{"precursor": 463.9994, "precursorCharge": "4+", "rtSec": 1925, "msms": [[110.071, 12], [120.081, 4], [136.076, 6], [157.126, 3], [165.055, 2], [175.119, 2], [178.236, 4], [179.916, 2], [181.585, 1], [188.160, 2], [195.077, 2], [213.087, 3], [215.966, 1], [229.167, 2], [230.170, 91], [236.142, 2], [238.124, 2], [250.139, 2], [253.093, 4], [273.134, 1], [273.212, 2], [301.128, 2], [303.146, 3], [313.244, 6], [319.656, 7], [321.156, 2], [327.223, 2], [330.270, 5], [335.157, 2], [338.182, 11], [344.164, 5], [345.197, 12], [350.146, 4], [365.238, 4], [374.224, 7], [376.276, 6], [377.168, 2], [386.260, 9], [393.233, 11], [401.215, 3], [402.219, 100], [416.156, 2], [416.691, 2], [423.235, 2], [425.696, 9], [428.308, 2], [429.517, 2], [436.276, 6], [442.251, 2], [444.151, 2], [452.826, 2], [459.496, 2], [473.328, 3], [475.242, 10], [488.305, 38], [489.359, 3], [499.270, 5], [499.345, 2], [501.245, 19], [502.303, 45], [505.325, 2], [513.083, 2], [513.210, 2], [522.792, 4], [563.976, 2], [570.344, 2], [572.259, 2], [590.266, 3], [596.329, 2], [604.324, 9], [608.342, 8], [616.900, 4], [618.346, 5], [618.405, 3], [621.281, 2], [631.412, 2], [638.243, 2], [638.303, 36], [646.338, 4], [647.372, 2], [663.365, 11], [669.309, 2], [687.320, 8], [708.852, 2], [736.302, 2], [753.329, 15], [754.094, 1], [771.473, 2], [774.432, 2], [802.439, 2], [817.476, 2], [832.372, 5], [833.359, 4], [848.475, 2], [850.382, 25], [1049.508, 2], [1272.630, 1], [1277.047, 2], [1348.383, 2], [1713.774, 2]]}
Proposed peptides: {"(+229.16)-DGPFK(+229.16)PDHYRY": "firm, 99%"}
Calculated monoisotopic mass: 1851.9674 Da | Precursor mass error: +0.6 ppm | Share of listed intensity explained: 68% | Cleavages seen: 9 of 10 | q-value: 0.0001 | Species: Felis catus | Precursor neutral mass: 1851.968 Da
Identified fragments: {"338.182": "y2", "501.245": "y3", "638.303": "y4", "319.656": "y4++", "753.329": "y5", "377.168": "y5++", "850.382": "y6", "425.696": "y6++", "604.324": "y7++", "345.197": "b1", "402.219": "b2", "499.270": "b3", "646.338": "b4", "502.303": "b5++", "608.342": "b7++", "321.156": "y2-NH3", "621.281": "y4-NH3", "736.302": "y5-NH3", "832.372": "y6-H2O", "833.359": "y6-NH3", "416.691": "y6-H2O++", "374.224": "a2", "618.346": "a4", "459.496": "precursor-H2O++++", "213.087": "int. PD", "253.093": "int. DH", "273.134": "int. HY-CO", "301.128": "int. HY", "350.146": "int. PDH", "416.156": "int. DHY", "513.210": "int. PDHY", "570.344": "int. K(+229.16)PD", "572.259": "int. DHYR", "669.309": "int. PDHYR", "110.071": "imm(H)", "120.081": "imm(F)", "136.076": "imm(Y)", "230.170": "intact tag"}

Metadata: The material is from Felis catus. The sample: material: kidney medulla. Protein digestion was performed with trypsin. Which instrument? Orbitrap Fusion Lumos.